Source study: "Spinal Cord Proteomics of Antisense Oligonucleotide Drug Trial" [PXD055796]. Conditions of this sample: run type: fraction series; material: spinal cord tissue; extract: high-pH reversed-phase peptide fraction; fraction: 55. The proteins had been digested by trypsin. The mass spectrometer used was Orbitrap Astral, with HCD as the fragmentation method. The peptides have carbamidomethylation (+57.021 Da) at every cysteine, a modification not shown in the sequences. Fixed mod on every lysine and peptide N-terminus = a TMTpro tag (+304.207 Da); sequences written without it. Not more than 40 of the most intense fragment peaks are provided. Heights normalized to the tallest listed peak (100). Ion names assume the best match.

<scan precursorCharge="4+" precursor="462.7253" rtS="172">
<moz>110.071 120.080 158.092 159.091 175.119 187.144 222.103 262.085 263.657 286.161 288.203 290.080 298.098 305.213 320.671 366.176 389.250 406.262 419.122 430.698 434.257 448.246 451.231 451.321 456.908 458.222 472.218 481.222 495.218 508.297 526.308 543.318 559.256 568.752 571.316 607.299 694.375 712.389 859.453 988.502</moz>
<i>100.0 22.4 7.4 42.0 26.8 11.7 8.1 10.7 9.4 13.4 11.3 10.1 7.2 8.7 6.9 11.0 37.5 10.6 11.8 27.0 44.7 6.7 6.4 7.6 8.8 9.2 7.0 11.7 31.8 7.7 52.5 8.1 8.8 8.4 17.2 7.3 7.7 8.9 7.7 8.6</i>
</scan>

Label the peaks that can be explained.
110.071 [H immonium] | 120.080 [F immonium] | 158.092 [y1-NH3+] | 159.091 [W immonium] | 175.119 [y1+] | 262.085 [internal CE-CO] | 263.657 [y4++] | 286.161 [b2++] | 288.203 [y2+] | 290.080 [internal CE] | 298.098 [internal HC] | 305.213 [tag ion] | 366.176 [b3++] | 389.250 [y3+] | 406.262 [a1+] | 419.122 [internal CEE] | 430.698 [b4++] | 434.257 [b1+] | 458.222 [parent-H2O++++] | 472.218 [y10+++] | 495.218 [b5++] | 508.297 [y4-H2O+] | 526.308 [y4+] | 543.318 [a2+] | 568.752 [b6++] | 571.316 [b2+] | 694.375 [y5-H2O+] | 712.389 [y5+] | 859.453 [y6+] | 988.502 [y7+]

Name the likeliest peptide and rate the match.
EHCEEFWHTIR, high, 99%

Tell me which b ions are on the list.
b1, b2, b3, b4, b5 and b6.

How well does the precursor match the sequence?
The calculated m/z equals 462.7259; accordingly, the error equals -1.3 ppm.